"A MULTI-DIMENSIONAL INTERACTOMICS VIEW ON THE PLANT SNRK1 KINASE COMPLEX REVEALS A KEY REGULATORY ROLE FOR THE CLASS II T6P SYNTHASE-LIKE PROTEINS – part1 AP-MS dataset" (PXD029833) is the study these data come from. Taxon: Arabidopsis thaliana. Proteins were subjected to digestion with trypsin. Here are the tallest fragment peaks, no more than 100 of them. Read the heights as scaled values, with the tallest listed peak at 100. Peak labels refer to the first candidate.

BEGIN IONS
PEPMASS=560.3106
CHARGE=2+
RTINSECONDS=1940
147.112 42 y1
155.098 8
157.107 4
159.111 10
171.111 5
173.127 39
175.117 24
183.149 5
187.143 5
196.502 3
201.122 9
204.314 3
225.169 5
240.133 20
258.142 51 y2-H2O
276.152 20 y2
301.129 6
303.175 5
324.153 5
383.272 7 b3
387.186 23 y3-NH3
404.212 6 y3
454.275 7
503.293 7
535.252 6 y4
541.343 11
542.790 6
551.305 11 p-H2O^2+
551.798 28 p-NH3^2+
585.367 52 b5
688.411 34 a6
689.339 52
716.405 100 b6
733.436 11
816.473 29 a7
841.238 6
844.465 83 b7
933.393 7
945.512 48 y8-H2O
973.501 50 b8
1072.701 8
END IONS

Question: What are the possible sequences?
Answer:
  RLLTTMQEK - very strong

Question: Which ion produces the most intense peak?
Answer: The ion at m/z 716.405 is b6, corresponding to the first 6 residues (RLLTTM), charge 1+.

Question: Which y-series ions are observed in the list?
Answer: y1, y2, y3 and y4.